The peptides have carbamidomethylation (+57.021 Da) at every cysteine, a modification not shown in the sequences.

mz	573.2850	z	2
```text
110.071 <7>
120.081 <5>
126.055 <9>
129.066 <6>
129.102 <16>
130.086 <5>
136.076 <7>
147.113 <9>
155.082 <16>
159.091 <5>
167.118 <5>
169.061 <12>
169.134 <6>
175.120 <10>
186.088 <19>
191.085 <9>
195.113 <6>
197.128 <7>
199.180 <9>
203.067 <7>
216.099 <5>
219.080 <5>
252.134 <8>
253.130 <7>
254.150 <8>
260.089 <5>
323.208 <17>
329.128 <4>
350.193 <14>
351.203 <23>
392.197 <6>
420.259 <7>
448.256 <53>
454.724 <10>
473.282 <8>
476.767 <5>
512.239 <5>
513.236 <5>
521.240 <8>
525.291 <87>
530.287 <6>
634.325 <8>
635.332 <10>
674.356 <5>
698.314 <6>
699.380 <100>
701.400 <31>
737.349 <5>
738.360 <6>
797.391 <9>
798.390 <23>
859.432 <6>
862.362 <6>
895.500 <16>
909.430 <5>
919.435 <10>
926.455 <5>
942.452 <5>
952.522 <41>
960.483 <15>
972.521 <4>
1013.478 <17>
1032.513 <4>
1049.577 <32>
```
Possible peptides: {"GQSGDPGVPGFK": 0.90}
Chemical formula: C50H76N14O17; Calculated monoisotopic mass: 1144.5513 Da; Intensity explained: 25%; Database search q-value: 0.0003; Precursor neutral mass: 1144.555 Da; Order not fixed by the main ion series: G1-Q2, S3-D5, P6-V8, G10-F11
Fragment assignments:
m/z 147.113: y1
m/z 351.203: y3
m/z 448.256: y4
m/z 701.400: y7
m/z 960.483: y10
m/z 186.088: b2
m/z 698.314: b8
m/z 129.102: y1-H2O
m/z 130.086: y1-NH3
m/z 169.061: b2-NH3
m/z 254.150: internal PGV
m/z 260.089: internal SGD
m/z 120.081: immonium F
Probably mixed in: MSQYLENMK/2 at m/z 572.26, with b2 219.080, y3 392.197, y4 521.240, y5 634.325, y6 797.391

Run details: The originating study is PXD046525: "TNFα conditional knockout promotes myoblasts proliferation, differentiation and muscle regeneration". The origin of the sample is Mus musculus. Protease: trypsin. Setup: Orbitrap Exploris 480, HCD.